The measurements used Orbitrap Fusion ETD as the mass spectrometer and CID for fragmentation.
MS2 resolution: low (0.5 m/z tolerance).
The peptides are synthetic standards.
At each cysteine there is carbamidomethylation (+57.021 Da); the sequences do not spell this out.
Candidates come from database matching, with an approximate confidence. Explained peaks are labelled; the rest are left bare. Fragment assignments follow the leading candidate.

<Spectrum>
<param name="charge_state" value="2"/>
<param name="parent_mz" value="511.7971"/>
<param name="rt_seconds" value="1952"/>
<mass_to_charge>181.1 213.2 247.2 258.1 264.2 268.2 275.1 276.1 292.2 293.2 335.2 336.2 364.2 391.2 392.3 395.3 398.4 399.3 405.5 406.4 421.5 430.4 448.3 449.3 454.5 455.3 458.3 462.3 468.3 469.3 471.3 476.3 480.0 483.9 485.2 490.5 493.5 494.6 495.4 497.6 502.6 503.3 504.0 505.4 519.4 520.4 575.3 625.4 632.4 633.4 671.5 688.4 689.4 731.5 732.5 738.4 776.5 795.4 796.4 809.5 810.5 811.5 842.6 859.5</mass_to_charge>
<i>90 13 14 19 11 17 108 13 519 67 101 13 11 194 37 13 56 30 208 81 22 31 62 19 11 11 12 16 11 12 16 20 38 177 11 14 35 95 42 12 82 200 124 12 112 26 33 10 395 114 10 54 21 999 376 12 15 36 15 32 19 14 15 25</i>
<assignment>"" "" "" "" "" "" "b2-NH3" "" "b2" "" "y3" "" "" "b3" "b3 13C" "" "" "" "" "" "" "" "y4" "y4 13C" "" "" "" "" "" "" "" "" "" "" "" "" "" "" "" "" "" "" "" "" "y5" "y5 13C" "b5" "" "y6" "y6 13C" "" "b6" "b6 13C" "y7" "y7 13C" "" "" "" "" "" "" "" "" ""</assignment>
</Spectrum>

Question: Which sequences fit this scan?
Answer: YQVLAISTK
Estimated confidence: confident, 99%
Runners-up: none close

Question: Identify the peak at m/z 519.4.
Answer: Ion: y5. m/z: 519.4. Corresponds to the last 5 residues (AISTK), charge 1+.

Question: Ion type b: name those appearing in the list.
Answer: b2, b3, b5 and b6.

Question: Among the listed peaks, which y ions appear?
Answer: y3, y4, y5, y6 and y7.